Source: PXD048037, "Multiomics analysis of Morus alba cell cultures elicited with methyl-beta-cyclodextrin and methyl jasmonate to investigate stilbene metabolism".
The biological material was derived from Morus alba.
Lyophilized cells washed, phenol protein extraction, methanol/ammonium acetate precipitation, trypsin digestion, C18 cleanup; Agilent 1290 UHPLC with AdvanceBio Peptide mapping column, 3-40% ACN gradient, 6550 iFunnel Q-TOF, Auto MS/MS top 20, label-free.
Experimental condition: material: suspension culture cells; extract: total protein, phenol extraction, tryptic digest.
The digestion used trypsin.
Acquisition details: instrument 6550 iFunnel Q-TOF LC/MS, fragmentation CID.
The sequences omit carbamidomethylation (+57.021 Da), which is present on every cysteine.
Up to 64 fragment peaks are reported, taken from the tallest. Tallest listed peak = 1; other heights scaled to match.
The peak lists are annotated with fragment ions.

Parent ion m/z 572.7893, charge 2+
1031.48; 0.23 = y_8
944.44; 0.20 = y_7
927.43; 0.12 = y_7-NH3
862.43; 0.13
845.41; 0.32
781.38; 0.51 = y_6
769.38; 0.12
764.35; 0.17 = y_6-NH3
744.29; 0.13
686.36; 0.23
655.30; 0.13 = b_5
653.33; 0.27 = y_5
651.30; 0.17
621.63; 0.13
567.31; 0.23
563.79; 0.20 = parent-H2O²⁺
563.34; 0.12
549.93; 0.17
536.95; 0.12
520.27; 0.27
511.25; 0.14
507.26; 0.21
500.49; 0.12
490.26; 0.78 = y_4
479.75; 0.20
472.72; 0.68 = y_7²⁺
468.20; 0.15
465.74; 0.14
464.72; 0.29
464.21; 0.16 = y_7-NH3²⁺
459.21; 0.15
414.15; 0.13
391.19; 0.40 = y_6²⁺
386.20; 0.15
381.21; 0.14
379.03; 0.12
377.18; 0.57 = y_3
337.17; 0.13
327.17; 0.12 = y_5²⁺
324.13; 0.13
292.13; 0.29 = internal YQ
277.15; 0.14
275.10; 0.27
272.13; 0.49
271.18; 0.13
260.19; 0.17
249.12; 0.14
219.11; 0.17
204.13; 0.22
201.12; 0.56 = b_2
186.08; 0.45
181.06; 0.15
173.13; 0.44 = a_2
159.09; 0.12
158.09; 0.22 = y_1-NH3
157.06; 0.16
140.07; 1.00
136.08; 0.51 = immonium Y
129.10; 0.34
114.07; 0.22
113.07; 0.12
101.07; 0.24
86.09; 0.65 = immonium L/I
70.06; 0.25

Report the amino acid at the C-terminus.
Arginine, R.

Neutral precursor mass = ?
1143.564 Da, calculated as (m/z − 1.00728) × 2.

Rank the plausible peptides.
LSYQYISDR, 90%

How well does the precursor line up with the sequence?
With a calculated m/z of 572.7853, the error comes to +7.0 ppm.

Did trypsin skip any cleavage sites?
None were missed.